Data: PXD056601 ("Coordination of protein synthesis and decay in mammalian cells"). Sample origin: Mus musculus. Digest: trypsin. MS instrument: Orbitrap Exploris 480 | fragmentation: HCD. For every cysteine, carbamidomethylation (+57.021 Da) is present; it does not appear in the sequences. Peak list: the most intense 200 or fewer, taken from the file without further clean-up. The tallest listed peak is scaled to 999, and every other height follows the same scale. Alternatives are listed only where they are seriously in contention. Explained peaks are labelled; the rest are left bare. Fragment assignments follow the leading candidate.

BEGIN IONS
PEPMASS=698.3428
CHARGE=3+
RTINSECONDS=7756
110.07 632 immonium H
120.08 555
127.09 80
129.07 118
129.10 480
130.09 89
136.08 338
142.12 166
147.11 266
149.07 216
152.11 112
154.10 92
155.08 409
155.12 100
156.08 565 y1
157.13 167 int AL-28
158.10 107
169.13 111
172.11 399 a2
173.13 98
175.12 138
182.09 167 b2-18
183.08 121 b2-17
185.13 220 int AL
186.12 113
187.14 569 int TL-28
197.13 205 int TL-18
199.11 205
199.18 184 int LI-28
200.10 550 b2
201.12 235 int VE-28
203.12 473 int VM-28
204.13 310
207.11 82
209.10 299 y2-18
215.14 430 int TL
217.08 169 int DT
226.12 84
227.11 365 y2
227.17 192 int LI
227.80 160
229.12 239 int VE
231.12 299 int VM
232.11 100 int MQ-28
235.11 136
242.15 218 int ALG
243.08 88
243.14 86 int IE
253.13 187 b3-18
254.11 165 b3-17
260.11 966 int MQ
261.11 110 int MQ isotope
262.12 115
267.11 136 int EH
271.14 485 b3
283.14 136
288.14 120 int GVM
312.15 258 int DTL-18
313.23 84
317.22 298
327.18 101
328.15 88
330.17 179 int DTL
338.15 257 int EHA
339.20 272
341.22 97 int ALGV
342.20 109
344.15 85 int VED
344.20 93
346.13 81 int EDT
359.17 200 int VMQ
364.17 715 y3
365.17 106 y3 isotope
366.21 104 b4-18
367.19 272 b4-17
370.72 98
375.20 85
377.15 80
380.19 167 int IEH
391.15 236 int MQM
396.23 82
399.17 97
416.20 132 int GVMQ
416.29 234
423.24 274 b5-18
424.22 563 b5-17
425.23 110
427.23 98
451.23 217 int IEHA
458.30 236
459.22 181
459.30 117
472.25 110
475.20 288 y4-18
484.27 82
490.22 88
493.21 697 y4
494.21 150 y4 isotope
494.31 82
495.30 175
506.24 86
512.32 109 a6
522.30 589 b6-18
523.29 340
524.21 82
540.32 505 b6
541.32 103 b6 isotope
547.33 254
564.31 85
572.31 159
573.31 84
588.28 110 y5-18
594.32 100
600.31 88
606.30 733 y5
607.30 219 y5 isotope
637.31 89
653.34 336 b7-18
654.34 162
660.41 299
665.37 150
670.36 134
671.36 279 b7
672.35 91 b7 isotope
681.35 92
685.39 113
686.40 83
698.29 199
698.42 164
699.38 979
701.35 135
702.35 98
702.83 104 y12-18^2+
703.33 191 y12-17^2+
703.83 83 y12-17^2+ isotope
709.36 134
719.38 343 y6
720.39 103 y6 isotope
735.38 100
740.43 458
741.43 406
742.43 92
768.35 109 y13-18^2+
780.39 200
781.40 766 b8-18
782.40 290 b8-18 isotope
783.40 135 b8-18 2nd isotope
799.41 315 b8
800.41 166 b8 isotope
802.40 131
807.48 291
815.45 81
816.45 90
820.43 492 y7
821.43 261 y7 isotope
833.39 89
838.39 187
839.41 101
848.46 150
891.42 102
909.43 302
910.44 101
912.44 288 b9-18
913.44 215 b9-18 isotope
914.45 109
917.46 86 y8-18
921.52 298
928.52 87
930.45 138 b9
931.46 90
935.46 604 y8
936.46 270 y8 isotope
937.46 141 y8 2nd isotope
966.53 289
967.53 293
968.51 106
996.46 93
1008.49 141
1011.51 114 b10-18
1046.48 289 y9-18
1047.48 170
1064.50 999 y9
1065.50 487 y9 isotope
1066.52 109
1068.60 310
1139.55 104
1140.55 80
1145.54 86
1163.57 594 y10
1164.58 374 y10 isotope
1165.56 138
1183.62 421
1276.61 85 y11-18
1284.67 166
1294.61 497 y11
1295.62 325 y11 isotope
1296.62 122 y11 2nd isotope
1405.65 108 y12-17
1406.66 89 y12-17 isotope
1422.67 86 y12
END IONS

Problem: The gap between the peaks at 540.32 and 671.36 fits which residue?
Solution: gap=131.04; residue=methionine (M); residue mass=131.04

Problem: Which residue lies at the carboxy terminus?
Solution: Histidine, i.e. H.

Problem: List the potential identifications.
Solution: QAALGVMQMVEDTLIEHAH (near certain)

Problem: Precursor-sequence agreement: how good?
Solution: By calculation the m/z is 698.3433, which means an error of -0.8 ppm.

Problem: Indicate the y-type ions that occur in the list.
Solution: y1, y2, y3, y4, y5, y6, y7, y8, y9, y10, y11 and y12.

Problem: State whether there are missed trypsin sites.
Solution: Missed cleavages: none.